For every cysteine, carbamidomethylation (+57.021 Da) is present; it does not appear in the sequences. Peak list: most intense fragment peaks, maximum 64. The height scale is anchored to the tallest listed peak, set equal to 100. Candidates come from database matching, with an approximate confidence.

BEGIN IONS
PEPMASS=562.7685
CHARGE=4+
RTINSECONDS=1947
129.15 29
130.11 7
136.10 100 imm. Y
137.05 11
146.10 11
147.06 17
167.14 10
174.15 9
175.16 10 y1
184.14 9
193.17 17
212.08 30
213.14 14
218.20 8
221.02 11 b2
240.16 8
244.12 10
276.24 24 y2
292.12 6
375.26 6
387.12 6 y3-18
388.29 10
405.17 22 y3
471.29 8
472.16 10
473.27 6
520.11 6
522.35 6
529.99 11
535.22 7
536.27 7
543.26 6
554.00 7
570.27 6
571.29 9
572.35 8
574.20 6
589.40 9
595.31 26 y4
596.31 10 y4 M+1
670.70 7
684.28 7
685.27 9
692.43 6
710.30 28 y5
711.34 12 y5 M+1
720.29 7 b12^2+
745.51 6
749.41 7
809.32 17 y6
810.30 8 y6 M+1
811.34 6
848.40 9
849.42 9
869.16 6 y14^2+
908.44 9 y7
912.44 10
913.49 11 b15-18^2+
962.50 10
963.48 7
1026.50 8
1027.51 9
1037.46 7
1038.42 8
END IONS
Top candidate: YGYQKDQAEKEVVDW[+3.9949]ETR
Estimated confidence: 0.90
PTMs: oxidation to kynurenine on W15 | Formula: C98H146N26O35 | Theoretical neutral mass: 2247.0444 Da | Backbone bonds with an ion: 9 of 17 | Protein: UPF0337 protein YjbJ (yjbJ, P68207) | Position in protein: 47-64 | Species: Escherichia coli | Order not shown by the fragments: Y1-G2, Y3-Q4, K5-E11

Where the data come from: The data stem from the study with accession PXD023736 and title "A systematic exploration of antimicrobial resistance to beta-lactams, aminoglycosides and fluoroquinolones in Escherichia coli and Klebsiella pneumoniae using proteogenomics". Organism(s): Escherichia coli. Sample conditions: material: cell pellet; medium: Mueller-Hinton II broth; time: overnight culture. Peptides were generated by digestion with trypsin. Instrument and fragmentation method: Orbitrap Fusion Lumos, HCD. Fragment tolerance: 0.5 m/z.